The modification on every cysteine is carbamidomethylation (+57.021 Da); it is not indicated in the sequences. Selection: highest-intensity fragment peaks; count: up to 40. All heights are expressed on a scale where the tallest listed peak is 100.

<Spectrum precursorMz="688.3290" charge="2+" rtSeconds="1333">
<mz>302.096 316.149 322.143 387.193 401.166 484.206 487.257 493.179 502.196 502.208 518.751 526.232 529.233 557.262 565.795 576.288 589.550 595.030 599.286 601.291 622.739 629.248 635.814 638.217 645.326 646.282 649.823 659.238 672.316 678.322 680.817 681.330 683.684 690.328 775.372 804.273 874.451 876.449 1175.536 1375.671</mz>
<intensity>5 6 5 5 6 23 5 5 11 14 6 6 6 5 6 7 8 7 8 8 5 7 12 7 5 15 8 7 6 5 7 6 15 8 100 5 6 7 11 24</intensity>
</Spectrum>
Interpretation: TVADDVPPGEYGR [very likely]
Mods: none
Cleavages seen: 5 of 12
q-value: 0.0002
Source protein: 2-polyprenylphenol 6-hydroxylase accessory protein ubiB (CCNA_03421, A0A0H3CD82)
Protein positions: 365-377
Species: Caulobacter vibrioides
Stretches of unproven order: T1-V2, A3-D4, P8-R13
What each peak is:
- 387.193: b4
- 401.166: int. VADD
- 484.206: b5-H2O
- 502.208: b5
- 601.291: b6
- 678.322: y6
- 775.372: y7
- 874.451: y8
- 1175.536: y11

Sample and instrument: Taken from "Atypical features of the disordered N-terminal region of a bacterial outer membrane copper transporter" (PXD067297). Organism(s): Caulobacter vibrioides NA1000. Sample details: strain: NA1000; medium: PYE. The digestion used trypsin. Mass spectrometer: timsTOF Pro.